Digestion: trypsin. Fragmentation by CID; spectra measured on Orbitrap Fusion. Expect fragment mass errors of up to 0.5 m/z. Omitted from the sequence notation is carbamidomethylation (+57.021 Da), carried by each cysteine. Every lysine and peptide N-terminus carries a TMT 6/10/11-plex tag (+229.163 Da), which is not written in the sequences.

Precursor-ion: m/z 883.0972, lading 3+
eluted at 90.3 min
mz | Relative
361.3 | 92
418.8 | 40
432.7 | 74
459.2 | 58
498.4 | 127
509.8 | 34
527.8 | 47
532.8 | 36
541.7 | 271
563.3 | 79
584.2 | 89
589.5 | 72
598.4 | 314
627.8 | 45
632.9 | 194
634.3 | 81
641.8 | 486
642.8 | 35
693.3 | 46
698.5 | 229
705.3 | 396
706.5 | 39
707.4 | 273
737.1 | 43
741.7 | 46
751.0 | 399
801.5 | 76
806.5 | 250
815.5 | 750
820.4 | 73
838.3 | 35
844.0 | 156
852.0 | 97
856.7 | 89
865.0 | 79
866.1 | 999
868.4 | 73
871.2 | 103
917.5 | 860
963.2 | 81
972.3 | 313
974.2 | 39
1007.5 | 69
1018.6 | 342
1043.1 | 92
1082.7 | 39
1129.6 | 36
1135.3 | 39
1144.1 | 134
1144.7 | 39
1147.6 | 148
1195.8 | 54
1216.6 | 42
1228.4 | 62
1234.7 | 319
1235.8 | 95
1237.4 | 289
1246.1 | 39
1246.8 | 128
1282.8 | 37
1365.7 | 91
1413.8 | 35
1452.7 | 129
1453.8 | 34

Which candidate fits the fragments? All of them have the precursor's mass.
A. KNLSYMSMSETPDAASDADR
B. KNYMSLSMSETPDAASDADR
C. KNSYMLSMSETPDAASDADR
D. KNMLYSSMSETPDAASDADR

Answer: B (KNYMSLSMSETPDAASDADR). Count of matched b and y ions: 29 for A, 33 for B, 30 for C and 29 for D.

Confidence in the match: firm, 99%
Assignments:
- 866.1: b11++
- 917.5: y9+
- 815.5: b10++
- 641.8: b7++
- 751.0: b9++
- 705.3: y7+
- 1018.6: y10+
- 1234.7: y12+
- 598.4: b6++
- 972.3: b13++
- 1237.4: b19++
- 707.4: b8++
- 806.5: b10-H2O++
- 1147.6: y11+
- 1144.1: b17++
- 1452.7: y14+
- 498.4: b4++
- 1235.8: y12+ M+1
- 361.3: y3+
- 1043.1: b15++
- 1365.7: y13+
- 634.3: y6+
- 963.2: b13-H2O++
- 563.3: y5+
- 820.4: y8+
- 1228.4: b19-H2O++
- 1195.8: b6+
- 1216.6: y12-H2O+
- 706.5: y7+ M+1
- 974.2: y18++
- 1135.3: b17-H2O++
- 1082.7: b5+
- 1282.8: b7+
- 1129.6: y11-H2O+
- 1413.8: b8+
- 509.8: y10++
- 1453.8: y14+ M+1